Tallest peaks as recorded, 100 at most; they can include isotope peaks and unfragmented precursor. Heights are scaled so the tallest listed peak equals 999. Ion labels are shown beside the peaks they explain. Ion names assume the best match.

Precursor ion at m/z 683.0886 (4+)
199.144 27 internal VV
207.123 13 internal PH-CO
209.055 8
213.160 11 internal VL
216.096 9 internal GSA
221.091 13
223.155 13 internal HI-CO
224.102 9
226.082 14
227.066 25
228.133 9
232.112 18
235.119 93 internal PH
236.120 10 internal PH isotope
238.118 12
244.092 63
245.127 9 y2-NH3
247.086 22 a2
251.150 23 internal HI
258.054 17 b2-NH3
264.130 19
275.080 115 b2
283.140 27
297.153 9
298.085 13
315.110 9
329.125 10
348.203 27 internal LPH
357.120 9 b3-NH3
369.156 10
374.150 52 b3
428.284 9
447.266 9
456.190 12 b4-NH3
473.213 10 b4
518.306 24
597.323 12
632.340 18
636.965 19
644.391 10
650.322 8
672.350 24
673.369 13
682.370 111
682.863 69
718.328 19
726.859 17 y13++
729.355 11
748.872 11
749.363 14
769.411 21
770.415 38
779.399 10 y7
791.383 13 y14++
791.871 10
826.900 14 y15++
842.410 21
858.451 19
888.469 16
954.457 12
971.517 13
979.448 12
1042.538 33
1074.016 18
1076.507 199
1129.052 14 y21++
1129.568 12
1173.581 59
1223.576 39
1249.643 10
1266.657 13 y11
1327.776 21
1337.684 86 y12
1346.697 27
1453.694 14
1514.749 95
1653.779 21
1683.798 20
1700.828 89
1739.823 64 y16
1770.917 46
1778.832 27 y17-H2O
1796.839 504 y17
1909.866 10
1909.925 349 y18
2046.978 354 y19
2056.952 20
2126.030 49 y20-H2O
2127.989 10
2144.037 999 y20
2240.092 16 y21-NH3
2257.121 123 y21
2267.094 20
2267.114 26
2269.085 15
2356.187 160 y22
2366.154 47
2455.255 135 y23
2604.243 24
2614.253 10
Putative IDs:
* NC(+57.02)VVLPHIGSAEDATRTEMATLTSR, near certain
PTMs: carbamidomethylation on C2
Monoisotopic mass: 2728.3272 Da
Intensity explained: 67%
Protein's organism: Nematostella vectensis

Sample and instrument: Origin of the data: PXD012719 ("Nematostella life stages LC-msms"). Organism: Nematostella vectensis. Protein digestion was performed with trypsin. Spectrometer: Q Exactive. Note that fragments of known charge are reported as if singly charged.